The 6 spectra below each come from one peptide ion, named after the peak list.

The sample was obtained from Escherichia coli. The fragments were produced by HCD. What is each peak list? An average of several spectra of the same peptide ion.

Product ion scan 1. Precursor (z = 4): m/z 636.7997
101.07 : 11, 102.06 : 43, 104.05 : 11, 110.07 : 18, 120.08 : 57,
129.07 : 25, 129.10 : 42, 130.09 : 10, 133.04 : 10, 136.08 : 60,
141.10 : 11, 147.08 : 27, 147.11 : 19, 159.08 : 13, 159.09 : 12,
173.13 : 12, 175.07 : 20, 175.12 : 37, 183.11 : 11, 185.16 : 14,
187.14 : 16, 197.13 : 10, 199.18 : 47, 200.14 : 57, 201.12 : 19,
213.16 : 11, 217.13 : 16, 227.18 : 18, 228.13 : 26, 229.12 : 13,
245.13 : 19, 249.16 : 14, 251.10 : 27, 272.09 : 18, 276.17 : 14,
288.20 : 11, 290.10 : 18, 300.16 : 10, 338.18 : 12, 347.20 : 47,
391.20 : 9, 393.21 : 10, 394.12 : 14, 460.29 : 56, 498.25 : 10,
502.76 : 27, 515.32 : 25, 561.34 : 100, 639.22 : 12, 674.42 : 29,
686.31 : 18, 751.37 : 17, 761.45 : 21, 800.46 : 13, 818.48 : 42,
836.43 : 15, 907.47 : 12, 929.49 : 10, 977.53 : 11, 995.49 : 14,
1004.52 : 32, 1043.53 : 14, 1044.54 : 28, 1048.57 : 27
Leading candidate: SSDYDAIIKEMDDNEGSLTLATR (confidence 99%)
Chemical formula: C105H170N28O43S
Calculated mass: 2543.1697 Da
Bond coverage: 11 of 22
Taxon: Escherichia coli
Annotation:
101.07 : 11 (?), 102.06 : 43 (immonium E), 104.05 : 11 (immonium M), 110.07 : 18 (?), 120.08 : 57 (?),
129.07 : 25 (?), 129.10 : 42 (?), 130.09 : 10 (?), 133.04 : 10 (?), 136.08 : 60 (immonium Y),
141.10 : 11 (?), 147.08 : 27 (a(2)), 147.11 : 19 (?), 159.08 : 13 (?), 159.09 : 12 (?),
173.13 : 12 (?), 175.07 : 20 (b(2)), 175.12 : 37 (y(1)), 183.11 : 11 (?), 185.16 : 14 (?),
187.14 : 16 (?), 197.13 : 10 (?), 199.18 : 47 (?), 200.14 : 57 (?), 201.12 : 19 (?),
213.16 : 11 (?), 217.13 : 16 (?), 227.18 : 18 (?), 228.13 : 26 (?), 229.12 : 13 (?),
245.13 : 19 (?), 249.16 : 14 (?), 251.10 : 27 (?), 272.09 : 18 (b(3)-H2O), 276.17 : 14 (y(2)),
288.20 : 11 (?), 290.10 : 18 (b(3)), 300.16 : 10 (DAI internal), 338.18 : 12 (?), 347.20 : 47 (y(3)),
391.20 : 9 (?), 393.21 : 10 (?), 394.12 : 14 (DYD internal), 460.29 : 56 (y(4)), 498.25 : 10 (?),
502.76 : 27 (?), 515.32 : 25 (?), 561.34 : 100 (y(5)), 639.22 : 12 (b(6)), 674.42 : 29 (y(6)),
686.31 : 18 (?), 751.37 : 17 (?), 761.45 : 21 (y(7)), 800.46 : 13 (y(8)-H2O), 818.48 : 42 (y(8)),
836.43 : 15 (?), 907.47 : 12 (?), 929.49 : 10 (?), 977.53 : 11 (?), 995.49 : 14 (?),
1004.52 : 32 (?), 1043.53 : 14 (?), 1044.54 : 28 (y(10)-NH3), 1048.57 : 27 (?)

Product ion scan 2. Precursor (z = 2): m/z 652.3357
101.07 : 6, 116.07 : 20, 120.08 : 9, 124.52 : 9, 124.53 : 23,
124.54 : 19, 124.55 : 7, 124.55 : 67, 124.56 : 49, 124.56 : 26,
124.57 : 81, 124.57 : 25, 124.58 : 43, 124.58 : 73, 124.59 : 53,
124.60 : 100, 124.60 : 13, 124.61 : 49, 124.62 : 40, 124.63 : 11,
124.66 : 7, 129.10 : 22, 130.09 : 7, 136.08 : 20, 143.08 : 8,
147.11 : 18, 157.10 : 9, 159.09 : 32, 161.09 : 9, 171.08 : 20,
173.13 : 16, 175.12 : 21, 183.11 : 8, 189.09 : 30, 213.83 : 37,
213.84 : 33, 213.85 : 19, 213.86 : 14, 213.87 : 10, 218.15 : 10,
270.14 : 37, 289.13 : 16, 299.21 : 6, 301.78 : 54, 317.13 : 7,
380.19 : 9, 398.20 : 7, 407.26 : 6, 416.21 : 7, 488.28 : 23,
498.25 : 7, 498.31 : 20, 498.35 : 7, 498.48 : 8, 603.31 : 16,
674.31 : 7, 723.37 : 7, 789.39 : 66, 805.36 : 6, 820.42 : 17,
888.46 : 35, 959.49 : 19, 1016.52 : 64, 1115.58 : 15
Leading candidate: STVGAVWDELAR (confidence 99%)
Chemical formula: C57H90N16O19
Calculated mass: 1302.6568 Da
Bond coverage: 8 of 11
Taxon: Escherichia coli
Annotation:
101.07 : 6 (?), 116.07 : 20 (?), 120.08 : 9 (?), 124.52 : 9 (?), 124.53 : 23 (?),
124.54 : 19 (?), 124.55 : 7 (?), 124.55 : 67 (?), 124.56 : 49 (?), 124.56 : 26 (?),
124.57 : 81 (?), 124.57 : 25 (?), 124.58 : 43 (?), 124.58 : 73 (?), 124.59 : 53 (?),
124.60 : 100 (?), 124.60 : 13 (?), 124.61 : 49 (?), 124.62 : 40 (?), 124.63 : 11 (?),
124.66 : 7 (?), 129.10 : 22 (?), 130.09 : 7 (?), 136.08 : 20 (?), 143.08 : 8 (?),
147.11 : 18 (?), 157.10 : 9 (?), 159.09 : 32 (immonium W), 161.09 : 9 (a(2)), 171.08 : 20 (b(2)-H2O),
173.13 : 16 (?), 175.12 : 21 (y(1)), 183.11 : 8 (?), 189.09 : 30 (b(2)), 213.83 : 37 (?),
213.84 : 33 (?), 213.85 : 19 (?), 213.86 : 14 (?), 213.87 : 10 (?), 218.15 : 10 (?),
270.14 : 37 (b(3)-H2O), 289.13 : 16 (?), 299.21 : 6 (?), 301.78 : 54 (?), 317.13 : 7 (?),
380.19 : 9 (?), 398.20 : 7 (b(5)-H2O), 407.26 : 6 (?), 416.21 : 7 (b(5)), 488.28 : 23 (y(4)),
498.25 : 7 (?), 498.31 : 20 (?), 498.35 : 7 (?), 498.48 : 8 (?), 603.31 : 16 (y(5)),
674.31 : 7 (?), 723.37 : 7 (?), 789.39 : 66 (y(6)), 805.36 : 6 (?), 820.42 : 17 (?),
888.46 : 35 (y(7)), 959.49 : 19 (y(8)), 1016.52 : 64 (y(9)), 1115.58 : 15 (y(10))

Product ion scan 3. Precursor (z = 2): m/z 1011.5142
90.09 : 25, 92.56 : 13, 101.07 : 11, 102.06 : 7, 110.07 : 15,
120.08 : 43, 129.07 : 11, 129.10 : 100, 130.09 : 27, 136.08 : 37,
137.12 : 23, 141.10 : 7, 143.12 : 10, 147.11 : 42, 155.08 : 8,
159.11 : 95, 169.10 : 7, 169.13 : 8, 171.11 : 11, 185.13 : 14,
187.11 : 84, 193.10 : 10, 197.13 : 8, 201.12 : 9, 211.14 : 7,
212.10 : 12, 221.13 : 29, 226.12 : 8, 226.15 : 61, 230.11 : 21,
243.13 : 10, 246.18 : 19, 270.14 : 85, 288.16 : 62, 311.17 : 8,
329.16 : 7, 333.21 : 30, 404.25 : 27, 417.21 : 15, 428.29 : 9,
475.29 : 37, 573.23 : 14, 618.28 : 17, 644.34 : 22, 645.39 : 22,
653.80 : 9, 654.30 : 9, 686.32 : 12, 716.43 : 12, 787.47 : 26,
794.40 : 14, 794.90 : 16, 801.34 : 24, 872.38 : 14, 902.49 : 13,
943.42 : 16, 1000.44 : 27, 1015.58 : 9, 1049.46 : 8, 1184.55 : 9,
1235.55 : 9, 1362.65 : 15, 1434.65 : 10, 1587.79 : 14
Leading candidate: SVTFPKCEDLDAAGIAASVK (confidence 99%)
Chemical formula: C88H144N22O30S
Calculated mass: 2021.0139 Da
Bond coverage: 15 of 19
Taxon: Escherichia coli
Annotation:
90.09 : 25 (?), 92.56 : 13 (?), 101.07 : 11 (AG-CO internal), 102.06 : 7 (immonium E), 110.07 : 15 (?),
120.08 : 43 (immonium F), 129.07 : 11 (AG internal), 129.10 : 100 (y(1)-H2O), 130.09 : 27 (y(1)-NH3), 136.08 : 37 (?),
137.12 : 23 (?), 141.10 : 7 (?), 143.12 : 10 (GI-CO internal), 147.11 : 42 (y(1)), 155.08 : 8 (?),
159.11 : 95 (a(2)), 169.10 : 7 (b(2)-H2O), 169.13 : 8 (?), 171.11 : 11 (GI internal), 185.13 : 14 (IA internal),
187.11 : 84 (b(2)), 193.10 : 10 (?), 197.13 : 8 (?), 201.12 : 9 (VT internal), 211.14 : 7 (?),
212.10 : 12 (AAS-H2O internal), 221.13 : 29 (?), 226.12 : 8 (?), 226.15 : 61 (PK internal), 230.11 : 21 (AAS internal),
243.13 : 10 (?), 246.18 : 19 (y(2)), 270.14 : 85 (b(3)-H2O), 288.16 : 62 (b(3)), 311.17 : 8 (?),
329.16 : 7 (PKC internal), 333.21 : 30 (y(3)), 404.25 : 27 (y(4)), 417.21 : 15 (b(4)-H2O), 428.29 : 9 (?),
475.29 : 37 (y(5)), 573.23 : 14 (PKCED internal), 618.28 : 17 (b(11)^2), 644.34 : 22 (?), 645.39 : 22 (y(7)),
653.80 : 9 (b(12)^2), 654.30 : 9 (b(12)^2 M+1), 686.32 : 12 (PKCEDL internal), 716.43 : 12 (y(8)), 787.47 : 26 (y(9)),
794.40 : 14 (y(16)^2), 794.90 : 16 (y(16)^2 M+1), 801.34 : 24 (?), 872.38 : 14 (?), 902.49 : 13 (y(10)),
943.42 : 16 (?), 1000.44 : 27 (?), 1015.58 : 9 (y(11)), 1049.46 : 8 (?), 1184.55 : 9 (?),
1235.55 : 9 (b(11)), 1362.65 : 15 (y(14)), 1434.65 : 10 (b(14)), 1587.79 : 14 (y(16))

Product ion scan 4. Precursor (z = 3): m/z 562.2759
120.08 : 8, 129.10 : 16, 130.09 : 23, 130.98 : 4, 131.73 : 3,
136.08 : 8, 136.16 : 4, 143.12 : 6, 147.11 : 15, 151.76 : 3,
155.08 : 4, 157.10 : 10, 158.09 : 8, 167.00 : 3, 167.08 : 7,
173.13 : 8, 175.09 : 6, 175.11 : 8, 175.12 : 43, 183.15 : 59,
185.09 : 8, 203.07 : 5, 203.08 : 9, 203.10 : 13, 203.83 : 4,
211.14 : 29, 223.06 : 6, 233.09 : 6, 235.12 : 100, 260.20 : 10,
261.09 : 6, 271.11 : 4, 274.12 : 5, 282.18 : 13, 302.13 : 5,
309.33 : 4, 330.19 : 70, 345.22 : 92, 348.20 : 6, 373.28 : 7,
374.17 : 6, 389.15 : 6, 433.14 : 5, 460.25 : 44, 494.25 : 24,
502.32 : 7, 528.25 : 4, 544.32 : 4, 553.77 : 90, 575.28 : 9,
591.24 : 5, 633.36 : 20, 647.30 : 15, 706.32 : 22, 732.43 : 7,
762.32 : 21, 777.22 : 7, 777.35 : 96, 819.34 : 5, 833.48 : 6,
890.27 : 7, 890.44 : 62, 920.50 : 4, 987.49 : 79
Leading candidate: TTMAADSSSTVMELLK (confidence 90%)
Chemical formula: C69H121N17O27S2
Calculated mass: 1683.8059 Da
Bond coverage: 10 of 15
Taxon: Escherichia coli
Annotation:
120.08 : 8 (?), 129.10 : 16 (y(1)-H2O), 130.09 : 23 (y(1)-NH3), 130.98 : 4 (?), 131.73 : 3 (?),
136.08 : 8 (?), 136.16 : 4 (?), 143.12 : 6 (?), 147.11 : 15 (y(1)), 151.76 : 3 (?),
155.08 : 4 (?), 157.10 : 10 (?), 158.09 : 8 (?), 167.00 : 3 (?), 167.08 : 7 (?),
173.13 : 8 (?), 175.09 : 6 (?), 175.11 : 8 (a(2)), 175.12 : 43 (?), 183.15 : 59 (?),
185.09 : 8 (b(2)-H2O), 203.07 : 5 (?), 203.08 : 9 (?), 203.10 : 13 (b(2)), 203.83 : 4 (?),
211.14 : 29 (?), 223.06 : 6 (?), 233.09 : 6 (?), 235.12 : 100 (?), 260.20 : 10 (y(2)),
261.09 : 6 (?), 271.11 : 4 (?), 274.12 : 5 (?), 282.18 : 13 (?), 302.13 : 5 (?),
309.33 : 4 (?), 330.19 : 70 (?), 345.22 : 92 (?), 348.20 : 6 (?), 373.28 : 7 (y(3)),
374.17 : 6 (?), 389.15 : 6 (?), 433.14 : 5 (?), 460.25 : 44 (?), 494.25 : 24 (?),
502.32 : 7 (y(4)), 528.25 : 4 (?), 544.32 : 4 (?), 553.77 : 90 (?), 575.28 : 9 (?),
591.24 : 5 (b(6)), 633.36 : 20 (y(5)), 647.30 : 15 (?), 706.32 : 22 (?), 732.43 : 7 (y(6)),
762.32 : 21 (?), 777.22 : 7 (?), 777.35 : 96 (?), 819.34 : 5 (?), 833.48 : 6 (y(7)),
890.27 : 7 (?), 890.44 : 62 (?), 920.50 : 4 (y(8)), 987.49 : 79 (?)

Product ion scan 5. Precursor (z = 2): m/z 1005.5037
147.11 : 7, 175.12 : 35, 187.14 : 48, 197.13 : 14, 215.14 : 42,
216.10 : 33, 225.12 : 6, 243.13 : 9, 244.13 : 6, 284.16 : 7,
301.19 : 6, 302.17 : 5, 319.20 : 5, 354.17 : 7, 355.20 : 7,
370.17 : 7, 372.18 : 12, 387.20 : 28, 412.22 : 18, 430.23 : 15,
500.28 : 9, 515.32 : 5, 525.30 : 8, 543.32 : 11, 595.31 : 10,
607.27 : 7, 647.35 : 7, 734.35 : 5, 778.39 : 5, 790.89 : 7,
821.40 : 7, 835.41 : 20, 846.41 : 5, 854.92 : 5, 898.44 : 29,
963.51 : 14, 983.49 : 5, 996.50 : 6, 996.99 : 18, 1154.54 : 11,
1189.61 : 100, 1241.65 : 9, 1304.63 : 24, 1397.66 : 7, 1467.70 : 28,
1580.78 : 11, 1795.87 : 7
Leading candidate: TISQLYDPEKGMFLPDR (confidence 99%)
Chemical formula: C90H140N22O28S
Calculated mass: 2008.9928 Da
Bond coverage: 13 of 16
Taxon: Escherichia coli
Annotation:
147.11 : 7 (?), 175.12 : 35 (y(1)), 187.14 : 48 (a(2)), 197.13 : 14 (b(2)-H2O), 215.14 : 42 (b(2)),
216.10 : 33 (SQ internal), 225.12 : 6 (?), 243.13 : 9 (?), 244.13 : 6 (?), 284.16 : 7 (b(3)-H2O),
301.19 : 6 (?), 302.17 : 5 (b(3)), 319.20 : 5 (?), 354.17 : 7 (?), 355.20 : 7 (PEK internal),
370.17 : 7 (y(3)-NH3), 372.18 : 12 (?), 387.20 : 28 (y(3)), 412.22 : 18 (b(4)-H2O), 430.23 : 15 (b(4)),
500.28 : 9 (y(4)), 515.32 : 5 (a(5)), 525.30 : 8 (b(5)-H2O), 543.32 : 11 (b(5)), 595.31 : 10 (y(10)^2),
607.27 : 7 (?), 647.35 : 7 (y(5)), 734.35 : 5 (y(12)^2), 778.39 : 5 (y(6)), 790.89 : 7 (y(13)^2),
821.40 : 7 (b(7)), 835.41 : 20 (y(7)), 846.41 : 5 (y(14)-NH3^2), 854.92 : 5 (y(14)^2), 898.44 : 29 (y(15)^2),
963.51 : 14 (y(8)), 983.49 : 5 (?), 996.50 : 6 (precursor-H2O^2), 996.99 : 18 (precursor-NH3^2), 1154.54 : 11 (?),
1189.61 : 100 (y(10)), 1241.65 : 9 (?), 1304.63 : 24 (y(11)), 1397.66 : 7 (?), 1467.70 : 28 (y(12)),
1580.78 : 11 (y(13)), 1795.87 : 7 (y(15))

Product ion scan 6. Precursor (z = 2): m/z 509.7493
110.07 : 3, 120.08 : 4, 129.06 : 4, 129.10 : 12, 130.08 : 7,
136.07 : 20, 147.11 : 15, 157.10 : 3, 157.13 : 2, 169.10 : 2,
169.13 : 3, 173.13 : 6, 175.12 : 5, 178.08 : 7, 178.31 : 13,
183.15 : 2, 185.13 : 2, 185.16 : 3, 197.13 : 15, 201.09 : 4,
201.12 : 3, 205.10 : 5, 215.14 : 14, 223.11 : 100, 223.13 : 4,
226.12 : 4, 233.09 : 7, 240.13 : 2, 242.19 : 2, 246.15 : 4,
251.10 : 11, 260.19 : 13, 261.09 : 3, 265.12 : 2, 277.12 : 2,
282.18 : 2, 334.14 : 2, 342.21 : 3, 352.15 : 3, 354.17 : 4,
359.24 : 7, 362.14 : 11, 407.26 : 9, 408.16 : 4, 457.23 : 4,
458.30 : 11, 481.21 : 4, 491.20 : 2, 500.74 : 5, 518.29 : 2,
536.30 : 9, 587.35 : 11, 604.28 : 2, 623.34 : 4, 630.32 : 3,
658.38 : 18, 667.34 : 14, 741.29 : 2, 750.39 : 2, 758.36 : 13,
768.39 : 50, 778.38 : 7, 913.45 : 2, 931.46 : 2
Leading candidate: SYTMEFLK (confidence 99%)
Chemical formula: C47H71N9O14S
Calculated mass: 1017.4841 Da
Bond coverage: 7 of 7
Taxon: Escherichia coli
Annotation:
110.07 : 3 (?), 120.08 : 4 (immonium F), 129.06 : 4 (?), 129.10 : 12 (y(1)-H2O), 130.08 : 7 (y(1)-NH3),
136.07 : 20 (immonium Y), 147.11 : 15 (y(1)), 157.10 : 3 (?), 157.13 : 2 (?), 169.10 : 2 (?),
169.13 : 3 (?), 173.13 : 6 (?), 175.12 : 5 (?), 178.08 : 7 (?), 178.31 : 13 (?),
183.15 : 2 (?), 185.13 : 2 (?), 185.16 : 3 (?), 197.13 : 15 (?), 201.09 : 4 (?),
201.12 : 3 (?), 205.10 : 5 (?), 215.14 : 14 (?), 223.11 : 100 (a(2)), 223.13 : 4 (?),
226.12 : 4 (?), 233.09 : 7 (b(2)-H2O), 240.13 : 2 (?), 242.19 : 2 (y(2)-H2O), 246.15 : 4 (?),
251.10 : 11 (b(2)), 260.19 : 13 (y(2)), 261.09 : 3 (ME internal), 265.12 : 2 (YT internal), 277.12 : 2 (EF internal),
282.18 : 2 (?), 334.14 : 2 (b(3)-H2O), 342.21 : 3 (?), 352.15 : 3 (b(3)), 354.17 : 4 (?),
359.24 : 7 (?), 362.14 : 11 (TME internal), 407.26 : 9 (y(3)), 408.16 : 4 (MEF internal), 457.23 : 4 (y(7)-H2O^2),
458.30 : 11 (?), 481.21 : 4 (?), 491.20 : 2 (?), 500.74 : 5 (precursor-H2O^2), 518.29 : 2 (y(4)-H2O),
536.30 : 9 (y(4)), 587.35 : 11 (?), 604.28 : 2 (?), 623.34 : 4 (?), 630.32 : 3 (?),
658.38 : 18 (?), 667.34 : 14 (y(5)), 741.29 : 2 (b(6)-H2O), 750.39 : 2 (y(6)-H2O), 758.36 : 13 (?),
768.39 : 50 (y(6)), 778.38 : 7 (?), 913.45 : 2 (y(7)-H2O), 931.46 : 2 (y(7))